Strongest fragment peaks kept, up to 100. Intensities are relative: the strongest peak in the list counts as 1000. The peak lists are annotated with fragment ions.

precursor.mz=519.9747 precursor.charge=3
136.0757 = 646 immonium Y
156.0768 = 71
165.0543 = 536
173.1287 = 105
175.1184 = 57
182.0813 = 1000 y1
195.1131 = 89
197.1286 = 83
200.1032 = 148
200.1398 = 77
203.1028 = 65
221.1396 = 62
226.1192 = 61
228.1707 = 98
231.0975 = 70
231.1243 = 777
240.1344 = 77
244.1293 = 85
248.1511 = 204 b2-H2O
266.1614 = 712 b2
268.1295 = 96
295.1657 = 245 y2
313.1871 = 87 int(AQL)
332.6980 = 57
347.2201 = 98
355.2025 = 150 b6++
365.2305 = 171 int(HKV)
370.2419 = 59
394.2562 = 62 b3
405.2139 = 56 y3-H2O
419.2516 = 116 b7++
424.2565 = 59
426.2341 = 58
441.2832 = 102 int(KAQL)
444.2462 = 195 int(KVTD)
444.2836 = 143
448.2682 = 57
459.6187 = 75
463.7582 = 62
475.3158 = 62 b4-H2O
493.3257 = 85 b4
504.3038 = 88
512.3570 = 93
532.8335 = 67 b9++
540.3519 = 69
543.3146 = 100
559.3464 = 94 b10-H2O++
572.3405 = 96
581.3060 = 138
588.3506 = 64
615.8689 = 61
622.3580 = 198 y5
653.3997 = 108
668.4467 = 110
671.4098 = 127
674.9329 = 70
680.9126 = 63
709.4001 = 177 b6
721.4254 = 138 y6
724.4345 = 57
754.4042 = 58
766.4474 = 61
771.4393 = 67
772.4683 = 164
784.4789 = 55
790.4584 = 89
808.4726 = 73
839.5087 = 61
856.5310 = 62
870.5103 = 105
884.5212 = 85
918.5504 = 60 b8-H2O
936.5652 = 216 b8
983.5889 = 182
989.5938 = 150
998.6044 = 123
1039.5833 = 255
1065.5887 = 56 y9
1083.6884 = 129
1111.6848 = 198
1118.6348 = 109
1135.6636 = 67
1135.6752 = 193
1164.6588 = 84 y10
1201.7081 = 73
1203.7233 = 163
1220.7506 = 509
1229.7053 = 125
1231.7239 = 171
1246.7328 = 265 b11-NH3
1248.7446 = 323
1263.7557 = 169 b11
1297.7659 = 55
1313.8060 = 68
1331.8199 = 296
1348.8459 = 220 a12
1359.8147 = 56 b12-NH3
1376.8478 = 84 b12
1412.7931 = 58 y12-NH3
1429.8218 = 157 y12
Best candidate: KHKVTDKVKAQLY, secure
PTMs: none; Chemical formula: C71H120N20O19; Intensity explained: 41%; Bond coverage: 10 of 12; Measured neutral mass: 1556.902 Da; Termini: one end was not made by the enzyme; Stretches of unproven order: T5-D6, A10-Q11

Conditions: Origin (species): Caenorhabditis elegans. Experimental condition: strain: syp-4::ha(ie29); gfp::cosa-1(meIs8); genotype: HA-tagged SYP-4, GFP-tagged COSA-1; material: meiotic nuclei from germline; time: young adult (48 hours after L1); medium: peptone-enriched nematode growth medium with E. coli OP50; treatment: bait: anti-HA antibody (SYP-4::HA); extract: anti-HA immunoprecipitation, in-gel digestion. The enzyme used for digestion was chymotrypsin.